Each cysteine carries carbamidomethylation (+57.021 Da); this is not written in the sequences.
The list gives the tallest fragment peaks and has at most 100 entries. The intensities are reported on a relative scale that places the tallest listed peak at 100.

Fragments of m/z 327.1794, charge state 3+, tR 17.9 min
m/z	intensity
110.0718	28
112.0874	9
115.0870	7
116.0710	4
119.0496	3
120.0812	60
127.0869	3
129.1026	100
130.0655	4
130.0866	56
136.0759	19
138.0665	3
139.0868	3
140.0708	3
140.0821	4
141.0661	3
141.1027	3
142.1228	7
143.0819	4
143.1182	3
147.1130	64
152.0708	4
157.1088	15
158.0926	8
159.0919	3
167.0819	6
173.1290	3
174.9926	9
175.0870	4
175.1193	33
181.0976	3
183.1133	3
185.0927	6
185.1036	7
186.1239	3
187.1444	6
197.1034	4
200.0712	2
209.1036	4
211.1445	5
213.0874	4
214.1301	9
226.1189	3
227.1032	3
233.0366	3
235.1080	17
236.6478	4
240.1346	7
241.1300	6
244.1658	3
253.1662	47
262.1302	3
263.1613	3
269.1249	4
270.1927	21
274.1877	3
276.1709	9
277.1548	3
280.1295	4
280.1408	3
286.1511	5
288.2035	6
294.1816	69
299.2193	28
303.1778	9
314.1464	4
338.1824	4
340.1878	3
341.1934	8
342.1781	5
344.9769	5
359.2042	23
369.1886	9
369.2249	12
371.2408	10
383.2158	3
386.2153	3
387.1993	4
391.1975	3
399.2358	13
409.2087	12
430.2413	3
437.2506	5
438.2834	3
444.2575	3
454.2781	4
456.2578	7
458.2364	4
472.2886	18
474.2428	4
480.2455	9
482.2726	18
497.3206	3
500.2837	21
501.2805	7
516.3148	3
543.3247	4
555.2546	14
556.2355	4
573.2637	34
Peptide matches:
  IRETADFK, probability 0.99
Formula: C43H70N12O14
Theoretical neutral mass: 978.5134 Da
Precursor error: +3.0 ppm
Matched intensity: 52%
Bonds covered: 6 of 7
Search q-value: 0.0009
Species: Mus musculus
Observed mass: 978.516 Da
Residues the ladder does not order: I1-R2
Marked peaks:
129.1026	y1-H2O
294.1816	y2
147.1130	y1
120.0812	F immonium
130.0866	y1-NH3
253.1662	b2-NH3
270.1927	b2
500.2837	b4
482.2726	b4-H2O
472.2886	a4
399.2358	b3
409.2087	y3
371.2408	a3
369.1886	int(RET-H2O)
276.1709	y2-H2O
112.0874	R-NH3 immonium
480.2455	y4
458.2364	int(RETA)
387.1993	int(RET)
391.1975	y3-H2O
277.1548	y2-NH3
127.0869	b2-NH3^2+

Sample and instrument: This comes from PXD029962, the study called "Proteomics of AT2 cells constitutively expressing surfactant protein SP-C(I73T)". Source organism: Mus musculus. Conditions of this sample: strain: C57BL/6J; material: isolated lung alveolar type 2 cells; genotype: Sftpc I73T knock-in (I73T/CreERT). Peptides were produced with trypsin as the protease. Which instrument and fragmentation? Q Exactive HF and HCD.